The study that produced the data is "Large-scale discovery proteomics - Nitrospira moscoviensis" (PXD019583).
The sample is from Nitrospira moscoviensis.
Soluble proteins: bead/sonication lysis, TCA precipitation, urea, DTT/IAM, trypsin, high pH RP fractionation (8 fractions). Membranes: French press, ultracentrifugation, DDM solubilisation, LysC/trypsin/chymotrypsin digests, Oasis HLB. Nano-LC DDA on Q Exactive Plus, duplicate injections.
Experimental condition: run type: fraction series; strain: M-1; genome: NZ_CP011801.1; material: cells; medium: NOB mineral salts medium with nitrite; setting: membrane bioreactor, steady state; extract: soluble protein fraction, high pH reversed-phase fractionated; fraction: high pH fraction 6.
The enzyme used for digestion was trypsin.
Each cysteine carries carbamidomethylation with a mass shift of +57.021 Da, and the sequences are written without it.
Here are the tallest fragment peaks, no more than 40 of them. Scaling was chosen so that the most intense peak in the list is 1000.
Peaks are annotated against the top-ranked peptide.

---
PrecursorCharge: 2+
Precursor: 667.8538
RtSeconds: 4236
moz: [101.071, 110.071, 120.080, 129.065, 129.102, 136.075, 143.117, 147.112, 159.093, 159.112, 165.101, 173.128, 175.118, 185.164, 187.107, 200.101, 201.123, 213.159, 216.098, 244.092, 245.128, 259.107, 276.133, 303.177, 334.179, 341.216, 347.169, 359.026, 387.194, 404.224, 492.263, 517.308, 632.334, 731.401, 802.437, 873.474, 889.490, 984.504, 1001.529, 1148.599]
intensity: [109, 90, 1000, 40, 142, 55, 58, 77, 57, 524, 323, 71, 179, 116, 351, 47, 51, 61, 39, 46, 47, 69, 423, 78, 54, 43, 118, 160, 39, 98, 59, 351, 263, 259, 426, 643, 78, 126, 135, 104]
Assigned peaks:
ion	m/z
imm Q	101.071
imm F	120.080
internal GA	129.065
a2	159.112
y1	175.118
b2	187.107
internal QA	200.101
internal FQ	276.133
y3	303.177
b3	334.179
internal FQA	347.169
y4-NH3	387.194
y4	404.224
y10-H2O(2+)	492.263
y5	517.308
y6	632.334
y7	731.401
y8	802.437
y9	873.474
y10-NH3	984.504
y10	1001.529
y11	1148.599
Matches: {"SVFQAAVDLTGAR": 0.99}
Share of listed intensity explained: 77% | Protein: Pentapeptide repeat-containing protein (NITMOv2_1338, A0A0K2G9W8) | Residues: 165-177 | Protein's organism: Nitrospira moscoviensis | Observed mass: 1333.693 Da | Order taken from the database: S1-V2, G11-A12